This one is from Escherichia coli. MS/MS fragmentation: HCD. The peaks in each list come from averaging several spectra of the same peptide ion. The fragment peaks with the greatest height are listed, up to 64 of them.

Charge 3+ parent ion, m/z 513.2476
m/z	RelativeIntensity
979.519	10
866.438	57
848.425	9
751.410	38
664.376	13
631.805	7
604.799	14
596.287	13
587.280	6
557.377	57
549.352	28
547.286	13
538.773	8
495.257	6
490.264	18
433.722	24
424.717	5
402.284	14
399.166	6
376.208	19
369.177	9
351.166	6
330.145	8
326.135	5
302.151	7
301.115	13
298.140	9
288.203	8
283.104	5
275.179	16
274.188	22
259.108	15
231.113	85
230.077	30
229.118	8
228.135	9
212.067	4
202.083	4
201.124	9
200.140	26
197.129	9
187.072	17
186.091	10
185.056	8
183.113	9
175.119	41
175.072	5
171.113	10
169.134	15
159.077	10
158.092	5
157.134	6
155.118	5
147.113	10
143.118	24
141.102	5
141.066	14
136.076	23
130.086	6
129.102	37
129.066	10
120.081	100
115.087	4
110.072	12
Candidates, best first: {"E(-18.01)FADNLDSDFKVR": "99%"}
Modifications: cyclisation to pyroglutamate on E1
Chemical formula: C68H100N18O23
Calculated mass: 1536.7209 Da
Protein match: Small ribosomal subunit protein uS3 (rpsC, P0A7V3)
Residues: 28-40
Species: Escherichia coli
Order not shown by the fragments: E1-F2
Ions assigned: 120.081 is imm(F); 158.092 is y1-NH3; 159.077 is internal AD-CO; 175.119 is y1; 187.072 is internal AD; 200.140 is internal NL-CO; 201.124 is internal LD-CO; 202.083 is internal DN-CO; 228.135 is internal NL; 229.118 is internal LD; 230.077 is internal DN; 231.113 is a2; 259.108 is b2; 274.188 is y2; 275.179 is y4++; 301.115 is internal ADN; 302.151 is a3; 330.145 is b3; 376.208 is y6++; 402.284 is y3; 424.717 is y7-H2O++; 433.722 is y7++; 490.264 is y8++; 538.773 is y9-NH3++; 547.286 is y9++; 549.352 is y4; 596.287 is y10-NH3++; 604.799 is y10++; 631.805 is y11-NH3++; 664.376 is y5; 751.410 is y6; 848.425 is y7-H2O; 866.438 is y7; 979.519 is y8